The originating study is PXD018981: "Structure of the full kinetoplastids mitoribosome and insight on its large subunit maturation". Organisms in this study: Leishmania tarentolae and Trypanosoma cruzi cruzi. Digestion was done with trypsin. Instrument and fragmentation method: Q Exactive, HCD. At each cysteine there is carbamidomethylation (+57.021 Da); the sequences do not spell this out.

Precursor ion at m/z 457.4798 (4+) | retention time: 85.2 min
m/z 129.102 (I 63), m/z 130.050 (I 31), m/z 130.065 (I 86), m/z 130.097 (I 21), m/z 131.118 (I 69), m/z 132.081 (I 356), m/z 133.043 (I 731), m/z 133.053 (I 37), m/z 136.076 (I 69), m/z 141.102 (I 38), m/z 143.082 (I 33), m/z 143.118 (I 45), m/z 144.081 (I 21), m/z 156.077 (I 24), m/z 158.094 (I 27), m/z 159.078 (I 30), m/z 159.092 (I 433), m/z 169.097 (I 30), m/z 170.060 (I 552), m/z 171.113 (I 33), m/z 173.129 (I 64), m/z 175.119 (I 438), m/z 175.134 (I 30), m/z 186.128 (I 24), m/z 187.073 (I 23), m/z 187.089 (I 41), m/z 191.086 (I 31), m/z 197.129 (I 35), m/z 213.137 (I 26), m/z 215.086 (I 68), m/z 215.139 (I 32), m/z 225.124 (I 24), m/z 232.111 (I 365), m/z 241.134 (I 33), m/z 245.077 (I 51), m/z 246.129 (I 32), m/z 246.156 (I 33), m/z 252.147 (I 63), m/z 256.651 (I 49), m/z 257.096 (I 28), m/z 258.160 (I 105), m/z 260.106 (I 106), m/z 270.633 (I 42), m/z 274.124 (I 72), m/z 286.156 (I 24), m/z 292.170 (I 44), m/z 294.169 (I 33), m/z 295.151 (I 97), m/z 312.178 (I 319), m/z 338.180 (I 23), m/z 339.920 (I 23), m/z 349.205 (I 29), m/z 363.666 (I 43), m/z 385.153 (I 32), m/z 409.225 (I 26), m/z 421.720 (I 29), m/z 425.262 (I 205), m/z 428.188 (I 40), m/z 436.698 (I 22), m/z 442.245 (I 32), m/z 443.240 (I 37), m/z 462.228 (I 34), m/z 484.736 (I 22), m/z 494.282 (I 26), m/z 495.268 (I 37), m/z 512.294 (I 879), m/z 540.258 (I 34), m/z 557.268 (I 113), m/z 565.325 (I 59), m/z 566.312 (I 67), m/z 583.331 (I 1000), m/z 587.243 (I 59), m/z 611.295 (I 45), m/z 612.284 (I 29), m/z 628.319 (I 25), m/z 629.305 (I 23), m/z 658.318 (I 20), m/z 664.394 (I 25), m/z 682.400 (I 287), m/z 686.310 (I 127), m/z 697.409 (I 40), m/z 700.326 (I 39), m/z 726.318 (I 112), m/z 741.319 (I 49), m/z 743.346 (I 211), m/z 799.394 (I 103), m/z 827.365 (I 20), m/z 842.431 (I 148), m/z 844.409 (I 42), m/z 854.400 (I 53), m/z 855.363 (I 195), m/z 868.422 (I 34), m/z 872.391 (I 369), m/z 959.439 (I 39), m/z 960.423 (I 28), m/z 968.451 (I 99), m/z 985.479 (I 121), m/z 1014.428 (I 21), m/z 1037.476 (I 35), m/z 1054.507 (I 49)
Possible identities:
1. WVRDADELCVASIHR - secure, 99%
Elemental formula: C78H123N25O24S | Precursor error: +0.4 ppm | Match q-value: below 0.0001 | Protein: Uncharacterized protein (LtaPh_1503300, A0A640KHI2) | Protein positions: 119-133 | Protein's organism: Leishmania tarentolae | Neutral mass: 1825.890 Da | Stretches of unproven order: W1-V2, R3-A5
Labelled peaks: 133.043 imm. C(cam); 143.118 int. VA-CO; 158.094 y1-NH3; 159.078 int. AS; 159.092 imm. W; 171.113 int. VA; 175.119 y1; 187.073 int. DA; 213.137 y3(2+); 232.111 int. CV-CO; 245.077 int. DE; 246.129 int. LC-CO; 256.651 y4(2+); 258.160 a2; 260.106 int. CV; 270.633 b4-NH3(2+); 274.124 int. LC; 286.156 b2; 292.170 y5(2+); 294.169 y2-H2O; 295.151 y2-NH3; 312.178 y2; 338.180 int. SIH; 363.666 b6-NH3(2+); 421.720 y7(2+); 425.262 y3; 428.188 b7-NH3(2+); 436.698 b7(2+); 442.245 int. VRDA; 494.282 y4-H2O; 495.268 y4-NH3; 512.294 y4; 540.258 b4-NH3; 565.325 y5-H2O; 583.331 y5; 611.295 b5-NH3; 628.319 b5; 664.394 y6-H2O; 682.400 y6; 726.318 b6-NH3; 743.346 b6; 842.431 y7; 855.363 b7-NH3; 872.391 b7; 968.451 b8-NH3; 985.479 b8